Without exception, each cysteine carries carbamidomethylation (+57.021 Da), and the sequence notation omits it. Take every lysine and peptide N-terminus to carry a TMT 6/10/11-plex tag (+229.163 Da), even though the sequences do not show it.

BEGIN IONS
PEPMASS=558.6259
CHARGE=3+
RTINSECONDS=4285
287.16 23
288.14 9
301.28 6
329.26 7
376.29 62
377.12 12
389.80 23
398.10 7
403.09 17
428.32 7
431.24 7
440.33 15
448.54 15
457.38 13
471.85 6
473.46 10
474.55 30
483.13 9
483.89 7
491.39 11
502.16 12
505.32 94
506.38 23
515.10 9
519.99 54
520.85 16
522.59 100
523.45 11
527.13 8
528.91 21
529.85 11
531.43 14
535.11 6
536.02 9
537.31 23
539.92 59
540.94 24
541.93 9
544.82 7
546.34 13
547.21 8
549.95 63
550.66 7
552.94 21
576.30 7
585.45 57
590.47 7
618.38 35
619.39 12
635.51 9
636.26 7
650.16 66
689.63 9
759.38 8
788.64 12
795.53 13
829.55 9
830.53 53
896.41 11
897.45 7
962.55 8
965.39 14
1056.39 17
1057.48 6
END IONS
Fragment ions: 376.29 y1, 377.12 y1 iso1, 389.80 y4^2, 398.10 b4^2, 431.24 y5-H2O^2, 440.33 y5^2, 505.32 y2, 506.38 y2 iso1, 519.99 b6-H2O^2 or y6^2, 528.91 b6^2, 552.94 prec-H2O^3, 576.30 b7-H2O^2, 585.45 b7^2, 618.38 y3, 619.39 y3 iso1, 635.51 b3, 650.16 b8^2, 795.53 b4, 896.41 b5, 897.45 b5 iso1, 1056.39 b6, 1057.48 b6 iso1
Interpretation: ELYCTCLEK, probability 99%
Modifications: only the fixed ones; Formula: C67[13C]8H122N14[15N]2O22S2; Theoretical neutral mass: 1672.8570 Da; Intensity explained: 45%; Backbone bonds with an ion: 6 of 8; Protein match: Origin recognition complex subunit 3 (ORC3, Q9UBD5); Residues: 437-445; Neutral mass: 1672.856 Da

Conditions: The analysed material came from Homo sapiens. Experimental condition: fraction: 2. The protease used was trypsin. Run on Orbitrap Fusion Lumos, fragmented with CID. Fragment masses are of low resolution, good to about 0.5 m/z.